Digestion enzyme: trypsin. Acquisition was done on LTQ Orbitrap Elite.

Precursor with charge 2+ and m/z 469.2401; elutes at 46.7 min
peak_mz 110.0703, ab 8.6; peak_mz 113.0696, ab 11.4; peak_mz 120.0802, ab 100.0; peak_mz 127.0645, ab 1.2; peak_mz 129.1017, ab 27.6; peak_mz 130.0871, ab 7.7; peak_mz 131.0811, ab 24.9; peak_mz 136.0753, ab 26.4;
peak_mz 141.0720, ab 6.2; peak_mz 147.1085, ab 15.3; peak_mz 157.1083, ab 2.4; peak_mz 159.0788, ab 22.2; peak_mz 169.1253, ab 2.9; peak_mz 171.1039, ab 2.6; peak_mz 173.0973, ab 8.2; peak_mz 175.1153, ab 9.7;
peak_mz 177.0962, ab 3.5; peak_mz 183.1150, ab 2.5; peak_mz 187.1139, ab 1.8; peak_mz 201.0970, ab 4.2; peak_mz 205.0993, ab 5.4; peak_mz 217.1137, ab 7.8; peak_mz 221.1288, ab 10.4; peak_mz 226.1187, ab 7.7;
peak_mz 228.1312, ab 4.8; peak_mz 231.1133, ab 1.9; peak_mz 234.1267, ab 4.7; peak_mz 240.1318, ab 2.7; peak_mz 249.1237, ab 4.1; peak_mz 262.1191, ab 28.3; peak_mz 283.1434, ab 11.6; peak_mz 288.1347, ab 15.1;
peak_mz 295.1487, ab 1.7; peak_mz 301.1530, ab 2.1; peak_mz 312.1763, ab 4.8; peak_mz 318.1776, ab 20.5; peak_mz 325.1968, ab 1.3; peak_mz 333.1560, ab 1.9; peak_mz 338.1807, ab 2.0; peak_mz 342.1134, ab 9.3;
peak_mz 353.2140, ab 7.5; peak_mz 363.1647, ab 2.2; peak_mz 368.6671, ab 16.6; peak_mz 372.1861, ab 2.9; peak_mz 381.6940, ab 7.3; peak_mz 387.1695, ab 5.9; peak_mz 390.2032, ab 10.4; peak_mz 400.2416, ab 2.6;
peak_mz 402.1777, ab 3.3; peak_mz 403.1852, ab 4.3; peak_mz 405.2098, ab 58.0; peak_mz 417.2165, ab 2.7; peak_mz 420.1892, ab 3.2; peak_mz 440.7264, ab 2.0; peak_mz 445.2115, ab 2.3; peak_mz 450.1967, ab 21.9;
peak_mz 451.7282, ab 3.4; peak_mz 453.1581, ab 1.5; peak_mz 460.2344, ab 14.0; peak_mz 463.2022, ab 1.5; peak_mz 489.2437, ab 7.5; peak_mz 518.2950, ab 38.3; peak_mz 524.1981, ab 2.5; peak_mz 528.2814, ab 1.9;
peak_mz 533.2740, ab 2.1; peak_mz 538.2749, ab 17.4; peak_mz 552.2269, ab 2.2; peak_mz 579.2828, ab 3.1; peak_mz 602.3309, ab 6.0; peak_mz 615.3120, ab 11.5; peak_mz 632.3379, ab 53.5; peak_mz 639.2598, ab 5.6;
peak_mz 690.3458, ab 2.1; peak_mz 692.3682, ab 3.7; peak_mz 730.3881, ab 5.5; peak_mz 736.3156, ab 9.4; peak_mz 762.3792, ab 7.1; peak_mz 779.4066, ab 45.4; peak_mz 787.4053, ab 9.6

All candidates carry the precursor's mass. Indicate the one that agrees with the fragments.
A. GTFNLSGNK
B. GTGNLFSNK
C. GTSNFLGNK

It's A: GTFNLSGNK. Matched b and y ions: 10 for A, 4 for B and 6 for C.

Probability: 99%
Peak annotations: 120.0802: F immonium, 129.1017: y1-H2O, 130.0871: y1-NH3, 131.0811: a2, 159.0788: b2, 221.1288: TF-CO internal, 231.1133: TF-H2O internal, 234.1267: FN-CO internal, 249.1237: TF internal, 262.1191: FN internal, 288.1347: b3-H2O, 301.1530: y3-NH3, 318.1776: y3, 363.1647: TFN internal, 372.1861: NLSG internal, 381.6940: y7-NH3++, 390.2032: y7++, 402.1777: b4-H2O, 405.2098: y4, 420.1892: b4, 440.7264: y8++, 460.2344: prec-H2O++, 518.2950: y5, 533.2740: b5, 615.3120: y6-NH3, 632.3379: y6, 762.3792: y7-NH3, 779.4066: y7